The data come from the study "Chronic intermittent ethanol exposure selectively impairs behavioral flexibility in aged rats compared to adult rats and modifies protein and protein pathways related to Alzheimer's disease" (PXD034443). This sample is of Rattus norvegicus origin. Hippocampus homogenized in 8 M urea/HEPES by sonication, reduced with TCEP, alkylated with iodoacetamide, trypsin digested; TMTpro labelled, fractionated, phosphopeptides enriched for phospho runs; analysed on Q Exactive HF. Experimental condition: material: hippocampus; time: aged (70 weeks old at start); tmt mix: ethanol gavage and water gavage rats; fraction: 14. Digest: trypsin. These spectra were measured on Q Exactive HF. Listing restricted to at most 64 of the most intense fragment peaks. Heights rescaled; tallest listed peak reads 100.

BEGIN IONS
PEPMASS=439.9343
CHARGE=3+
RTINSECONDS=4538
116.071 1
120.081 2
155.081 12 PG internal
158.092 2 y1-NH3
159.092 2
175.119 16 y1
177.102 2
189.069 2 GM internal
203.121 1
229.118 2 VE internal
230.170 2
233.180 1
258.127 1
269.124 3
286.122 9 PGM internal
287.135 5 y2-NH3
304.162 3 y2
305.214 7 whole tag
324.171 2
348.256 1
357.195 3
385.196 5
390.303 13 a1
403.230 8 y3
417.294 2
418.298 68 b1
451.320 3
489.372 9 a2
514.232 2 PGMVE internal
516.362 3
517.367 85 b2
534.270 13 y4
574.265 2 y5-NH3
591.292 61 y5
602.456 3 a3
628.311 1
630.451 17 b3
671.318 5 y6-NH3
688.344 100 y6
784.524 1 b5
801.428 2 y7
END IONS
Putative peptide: [TMTpro]-LVLPGMVER
Assignment confidence: 0.50
Close rivals: [TMTpro]-IVLPGMVER (prob. 0.50)
Mass alone cannot separate the I and L versions.
Neutral mass: 1316.781 Da